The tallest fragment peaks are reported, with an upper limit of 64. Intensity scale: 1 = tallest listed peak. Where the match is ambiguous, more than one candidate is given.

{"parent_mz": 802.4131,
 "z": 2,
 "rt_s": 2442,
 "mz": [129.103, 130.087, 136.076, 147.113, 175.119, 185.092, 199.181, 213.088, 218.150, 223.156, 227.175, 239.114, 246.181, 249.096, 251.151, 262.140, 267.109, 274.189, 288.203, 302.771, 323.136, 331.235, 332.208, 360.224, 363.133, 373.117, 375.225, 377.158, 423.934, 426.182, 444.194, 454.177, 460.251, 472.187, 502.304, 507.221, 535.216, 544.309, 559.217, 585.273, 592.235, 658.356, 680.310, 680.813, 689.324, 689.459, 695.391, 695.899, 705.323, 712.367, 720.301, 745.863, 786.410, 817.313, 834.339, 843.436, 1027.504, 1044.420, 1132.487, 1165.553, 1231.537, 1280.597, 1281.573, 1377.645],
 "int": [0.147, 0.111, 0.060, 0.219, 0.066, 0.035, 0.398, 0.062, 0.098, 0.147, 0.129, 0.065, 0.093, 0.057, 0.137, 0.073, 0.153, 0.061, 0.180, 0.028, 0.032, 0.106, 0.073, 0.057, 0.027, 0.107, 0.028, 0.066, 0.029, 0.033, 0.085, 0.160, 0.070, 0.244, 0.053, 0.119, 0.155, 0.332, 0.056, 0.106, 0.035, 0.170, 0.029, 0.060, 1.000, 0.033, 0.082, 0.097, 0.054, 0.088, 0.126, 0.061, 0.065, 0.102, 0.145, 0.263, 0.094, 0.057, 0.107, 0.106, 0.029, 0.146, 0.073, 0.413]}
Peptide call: IIPDN[Ammonia-loss]GPAGQNPSNVK
Match probability: 0.70
Precursor neutral mass: 1602.812 Da
Fragment assignments: y1-H2O (129.103) | y1-NH3 (130.087) | y1 (147.113) | int(PS) (185.092) | a2 (199.181) | int(PD) (213.088) | b2 (227.175) | y2 (246.181) | int(N[Ammonia-loss]GPA) (323.136) | y3 (360.224) | int(PDN[Ammonia-loss]GPA) (535.216) | y5 (544.309) | y6 (658.356) | y14-H2O^2 (680.310) | y14-NH3^2 (680.813) | y14^2 (689.324) | y15^2 (745.863) | y7 (786.410) | y8 (843.436) | y12 (1165.553) | y13 (1280.597) | y14 (1377.645)

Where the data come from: Material from Drosophila melanogaster was analysed. Dissected flight muscle (30 flies per sample) processed with iST kit (trypsin); peptides separated on 25 cm C18 nanoLC column, 100 min gradient; Q Exactive HF, data-dependent top-10 acquisition, label-free. Enzyme: trypsin. The instrument was Q Exactive HF, and the fragmentation method was HCD.